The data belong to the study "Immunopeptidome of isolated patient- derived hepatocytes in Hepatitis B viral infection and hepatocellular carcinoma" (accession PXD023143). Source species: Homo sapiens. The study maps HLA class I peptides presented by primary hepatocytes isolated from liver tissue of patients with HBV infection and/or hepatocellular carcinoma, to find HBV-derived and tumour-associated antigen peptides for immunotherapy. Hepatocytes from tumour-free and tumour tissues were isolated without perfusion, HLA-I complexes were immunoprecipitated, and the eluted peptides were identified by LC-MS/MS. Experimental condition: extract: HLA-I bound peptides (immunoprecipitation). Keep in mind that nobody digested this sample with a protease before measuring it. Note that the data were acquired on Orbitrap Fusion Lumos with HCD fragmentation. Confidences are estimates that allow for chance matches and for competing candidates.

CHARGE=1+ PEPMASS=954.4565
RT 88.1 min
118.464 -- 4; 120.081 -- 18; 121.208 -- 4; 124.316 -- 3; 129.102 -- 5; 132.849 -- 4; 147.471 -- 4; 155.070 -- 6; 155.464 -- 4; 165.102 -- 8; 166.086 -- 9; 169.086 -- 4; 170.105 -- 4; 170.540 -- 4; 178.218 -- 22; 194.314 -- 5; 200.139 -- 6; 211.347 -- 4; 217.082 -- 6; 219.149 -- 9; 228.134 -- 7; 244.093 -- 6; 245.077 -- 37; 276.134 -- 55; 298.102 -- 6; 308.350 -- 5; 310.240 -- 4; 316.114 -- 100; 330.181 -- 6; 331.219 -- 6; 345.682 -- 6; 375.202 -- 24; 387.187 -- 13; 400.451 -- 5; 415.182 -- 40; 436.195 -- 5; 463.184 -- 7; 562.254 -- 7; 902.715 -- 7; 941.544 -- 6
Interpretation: DEAVFQVF (prob. 99%)
Theoretical neutral mass: 953.4494 Da
Precursor mass error: -0.2 ppm
Share of listed intensity explained: 66%
Bonds covered: 5 of 7
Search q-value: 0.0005
From protein: Neuron navigator 1 (NAV1, Q8NEY1)
Observed mass: 953.449 Da
Order taken from the database: D1-E2, Q6-V7
Labelled peaks:
166.09  y1
245.08  b2
316.11  b3
415.18  b4
562.25  b5
375.20  y3-H2O
217.08  a2
387.19  a4
200.14  internal-QV-CO
228.13  internal-QV
276.13  internal-FQ
120.08  F immonium